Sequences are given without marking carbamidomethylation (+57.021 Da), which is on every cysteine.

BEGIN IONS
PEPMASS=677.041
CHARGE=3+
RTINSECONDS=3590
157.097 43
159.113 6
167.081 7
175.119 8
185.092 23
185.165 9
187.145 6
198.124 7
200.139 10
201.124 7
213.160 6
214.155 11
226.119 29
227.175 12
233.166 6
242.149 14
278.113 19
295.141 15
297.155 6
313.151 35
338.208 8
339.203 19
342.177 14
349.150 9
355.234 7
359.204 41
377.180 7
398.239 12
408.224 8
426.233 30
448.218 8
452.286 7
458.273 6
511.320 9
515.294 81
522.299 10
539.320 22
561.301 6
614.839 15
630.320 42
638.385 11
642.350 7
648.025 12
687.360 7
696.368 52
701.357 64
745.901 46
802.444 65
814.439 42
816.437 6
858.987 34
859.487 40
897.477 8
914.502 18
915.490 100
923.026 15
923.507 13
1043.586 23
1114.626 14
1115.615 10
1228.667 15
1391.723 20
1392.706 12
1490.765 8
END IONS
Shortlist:
- SPQLLVYNAKTLADGVPSR, 0.99
Formula: C90H149N25O28
Explained intensity: 90%
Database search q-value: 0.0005
Order not shown by the fragments: S1-P2, P17-S18
Assigned peaks: 175.12 y(1); 359.20 y(3); 458.27 y(4); 515.29 y(5); 630.32 y(6); 701.36 y(7); 814.44 y(8); 1043.59 y(10); 522.30 y(10)++; 1228.67 y(12); 614.84 y(12)++; 1391.72 y(13); 696.37 y(13)++; 745.90 y(14)++; 802.44 y(15)++; 858.99 y(16)++; 185.09 b(2); 313.15 b(3); 426.23 b(4); 539.32 b(5); 638.39 b(6); 915.49 b(8); 1114.63 b(10); 342.18 y(3)-NH3; 687.36 y(13)-H2O++; 914.50 y(17)-NH3++; 167.08 b(2)-H2O; 295.14 b(3)-H2O; 408.22 b(4)-H2O; 897.48 b(8)-H2O; 157.10 a(2); 398.24 a(4); 511.32 a(5); 185.17 LV-CO internal; 198.12 PQ-CO internal; 200.14 AK internal; 213.16 LV internal; 214.16 QL-CO internal; 226.12 PQ internal; 227.18 LL internal; 242.15 QL internal; 278.11 YN internal; 339.20 PQL internal; 349.15 YNA internal; 355.23 QLL internal; 377.18 VYN internal; 448.22 VYNA internal; 452.29 PQLL internal; 859.49 y(16)++ iso1

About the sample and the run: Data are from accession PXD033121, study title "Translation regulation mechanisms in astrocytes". Biological source: Mus musculus. The digesting enzyme was trypsin. Peptides were fragmented with HCD and the spectra were recorded on Q Exactive HF.